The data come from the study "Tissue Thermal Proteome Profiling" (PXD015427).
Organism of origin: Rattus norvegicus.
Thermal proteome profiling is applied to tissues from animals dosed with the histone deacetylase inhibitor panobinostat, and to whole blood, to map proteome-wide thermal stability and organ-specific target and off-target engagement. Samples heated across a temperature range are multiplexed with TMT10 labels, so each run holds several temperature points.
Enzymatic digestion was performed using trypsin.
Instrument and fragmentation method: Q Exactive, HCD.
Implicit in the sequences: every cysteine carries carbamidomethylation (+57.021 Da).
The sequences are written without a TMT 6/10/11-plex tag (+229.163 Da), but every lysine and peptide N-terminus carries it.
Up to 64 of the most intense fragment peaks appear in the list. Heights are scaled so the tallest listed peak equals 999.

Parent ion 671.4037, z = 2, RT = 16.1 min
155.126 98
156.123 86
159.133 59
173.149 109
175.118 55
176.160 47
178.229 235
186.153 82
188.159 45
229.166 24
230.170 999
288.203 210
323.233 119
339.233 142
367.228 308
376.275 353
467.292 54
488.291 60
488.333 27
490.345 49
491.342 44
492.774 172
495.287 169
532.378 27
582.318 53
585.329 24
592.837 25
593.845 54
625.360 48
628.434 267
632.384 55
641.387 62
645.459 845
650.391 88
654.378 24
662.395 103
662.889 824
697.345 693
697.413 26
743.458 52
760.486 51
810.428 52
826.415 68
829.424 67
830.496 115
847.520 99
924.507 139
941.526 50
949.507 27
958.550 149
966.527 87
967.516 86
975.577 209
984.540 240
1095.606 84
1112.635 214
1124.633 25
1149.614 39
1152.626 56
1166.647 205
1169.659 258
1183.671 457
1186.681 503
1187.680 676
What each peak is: [(230.170, "cleaved tag"), (339.233, "a1"), (367.228, "b1"), (376.275, "y1"), (467.292, "a2"), (488.291, "y6^2"), (495.287, "b2"), (532.378, "y2"), (582.318, "b3"), (628.434, "y3-17"), (645.459, "y3"), (662.395, "precursor-18^2"), (662.889, "precursor-17^2"), (697.345, "b4"), (743.458, "y4-17"), (760.486, "y4"), (810.428, "b5"), (830.496, "y5-17"), (847.520, "y5"), (949.507, "b6-17"), (958.550, "y6-17"), (966.527, "b6"), (975.577, "y6")]
Peptide candidates: {"HQSDLRK": "firm"}
PTMs: only the fixed ones
Calculated monoisotopic mass: 1340.7930 Da
Error: -0.1 ppm
Intensity explained: 53%
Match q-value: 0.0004
Source protein: CD34 antigen (Predicted) (Cd34, A0A0G2K983)
Residues: 264-270
Taxon: Rattus norvegicus
Residues the ladder does not order: none